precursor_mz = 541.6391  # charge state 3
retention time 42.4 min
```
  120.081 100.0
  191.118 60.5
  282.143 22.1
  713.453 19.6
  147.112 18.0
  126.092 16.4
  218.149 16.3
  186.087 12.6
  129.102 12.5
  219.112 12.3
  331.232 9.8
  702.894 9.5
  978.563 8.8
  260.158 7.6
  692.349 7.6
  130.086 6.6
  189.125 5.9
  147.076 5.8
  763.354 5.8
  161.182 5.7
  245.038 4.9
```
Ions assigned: 147.112: y1 +K, 218.149: y2 +A, 331.232: y3 +I, 713.453: y7, 978.563: y9 +HQ, 702.894: y13²⁺, 219.112: b2 +AF, 129.102: y1-H2O, 130.086: y1-NH3, 191.118: a2, 186.087: int GQ, 120.081: immonium F, 126.092: immonium K(ac)-NH3
ID: AFGQAK(ac)HQPTAIIAK
Estimated probability: 90%
Molecular formula: C74H119N21O20; Monoisotopic mass: 1621.8940 Da; Precursor mass error: +0.9 ppm; Share of listed intensity explained: 82%; Species: Mus musculus; Order not fixed by the main ion series: A1-F2, G3-K6, H7-Q8, P9-I12

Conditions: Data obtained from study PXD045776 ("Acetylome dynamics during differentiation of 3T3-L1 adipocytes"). Sample origin: Mus musculus. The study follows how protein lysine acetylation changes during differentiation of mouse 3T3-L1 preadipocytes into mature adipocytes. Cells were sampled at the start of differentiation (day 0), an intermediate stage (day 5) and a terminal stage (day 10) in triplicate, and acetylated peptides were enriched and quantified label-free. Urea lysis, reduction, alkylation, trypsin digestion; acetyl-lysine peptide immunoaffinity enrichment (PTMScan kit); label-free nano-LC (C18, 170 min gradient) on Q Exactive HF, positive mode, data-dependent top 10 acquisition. Recorded for this sample: strain: 3T3-L1; material: differentiating adipocyte cells; extract: acetyl-lysine peptide immunoaffinity enrichment. Cleaved with trypsin. Recorded on Q Exactive HF.